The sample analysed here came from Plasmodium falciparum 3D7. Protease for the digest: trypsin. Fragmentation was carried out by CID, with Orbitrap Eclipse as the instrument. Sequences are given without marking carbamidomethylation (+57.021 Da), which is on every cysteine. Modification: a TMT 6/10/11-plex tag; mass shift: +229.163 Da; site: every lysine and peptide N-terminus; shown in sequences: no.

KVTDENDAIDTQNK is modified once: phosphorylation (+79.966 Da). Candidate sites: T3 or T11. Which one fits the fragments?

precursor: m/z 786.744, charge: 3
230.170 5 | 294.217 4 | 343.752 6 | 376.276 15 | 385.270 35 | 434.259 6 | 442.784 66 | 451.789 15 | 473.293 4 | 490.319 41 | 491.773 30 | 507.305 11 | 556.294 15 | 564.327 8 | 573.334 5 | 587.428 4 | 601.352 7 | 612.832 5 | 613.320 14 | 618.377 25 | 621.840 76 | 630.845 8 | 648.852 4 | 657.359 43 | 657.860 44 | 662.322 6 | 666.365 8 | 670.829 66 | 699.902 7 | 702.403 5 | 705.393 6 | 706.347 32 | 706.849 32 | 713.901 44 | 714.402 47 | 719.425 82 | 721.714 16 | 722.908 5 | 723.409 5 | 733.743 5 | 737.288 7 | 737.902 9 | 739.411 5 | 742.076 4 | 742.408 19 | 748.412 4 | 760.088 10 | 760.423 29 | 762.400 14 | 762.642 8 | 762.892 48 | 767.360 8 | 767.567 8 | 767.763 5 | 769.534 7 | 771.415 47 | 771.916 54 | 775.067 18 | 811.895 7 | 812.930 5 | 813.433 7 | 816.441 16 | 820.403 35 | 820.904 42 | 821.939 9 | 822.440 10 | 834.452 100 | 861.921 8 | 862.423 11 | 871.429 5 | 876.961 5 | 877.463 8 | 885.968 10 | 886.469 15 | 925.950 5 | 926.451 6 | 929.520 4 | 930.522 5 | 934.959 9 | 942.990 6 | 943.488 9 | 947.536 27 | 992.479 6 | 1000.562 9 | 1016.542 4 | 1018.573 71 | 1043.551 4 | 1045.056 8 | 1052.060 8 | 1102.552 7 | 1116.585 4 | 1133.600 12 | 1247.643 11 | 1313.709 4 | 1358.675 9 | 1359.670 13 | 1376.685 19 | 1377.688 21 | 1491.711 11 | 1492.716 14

Site = T3; peptide = KVT(+79.97)DENDAIDTQNK. The ions y4 at 719.425, y5 at 834.452 and y7 at 1018.573 fit T3 and not T11.

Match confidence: 99%
Peaks accounted for:
230.170 → cleaved tag
294.217 → b1++
343.752 → b2++
376.276 → y1
385.270 → b3-H3PO4++
434.259 → b3++
442.784 → b4-H3PO4++
473.293 → y2-NH3
490.319 → y2
491.773 → b4++
507.305 → b5-H3PO4++
556.294 → b5++
564.327 → b6-H3PO4++
587.428 → b1
601.352 → y3-NH3
613.320 → b6++
618.377 → y3
621.840 → b7-H3PO4++
657.359 → b8-H3PO4++
657.860 → b8-H3PO4++ M+1
662.322 → b7-NH3++
670.829 → b7++
702.403 → y4-NH3
706.347 → b8++
706.849 → b8++ M+1
713.901 → b9-H3PO4++
714.402 → b9-H3PO4++ M+1
719.425 → y4
762.892 → b9++
769.534 → b3-H3PO4
771.415 → b10-H3PO4++
771.916 → b10-H3PO4++ M+1
811.895 → b10-NH3++
816.441 → y5-H2O
820.403 → b10++
820.904 → b10++ M+1
821.939 → b11-H3PO4++
822.440 → b11-H3PO4++ M+1
834.452 → y5
861.921 → b11-H2O++
862.423 → b11-H2O++ M+1
885.968 → b12-H3PO4++
886.469 → b12-H3PO4++ M+1
925.950 → b12-H2O++
926.451 → b12-NH3++
929.520 → y6-H2O
934.959 → b12++
942.990 → b13-H3PO4++
943.488 → b13-H3PO4++ M+1
947.536 → y6
1000.562 → y7-H2O
1018.573 → y7
1133.600 → y8
1247.643 → y9
1313.709 → b8-H3PO4
1358.675 → y10-H2O
1359.670 → y10-NH3
1376.685 → y10
1377.688 → y10 M+1
1491.711 → y11
1492.716 → y11 M+1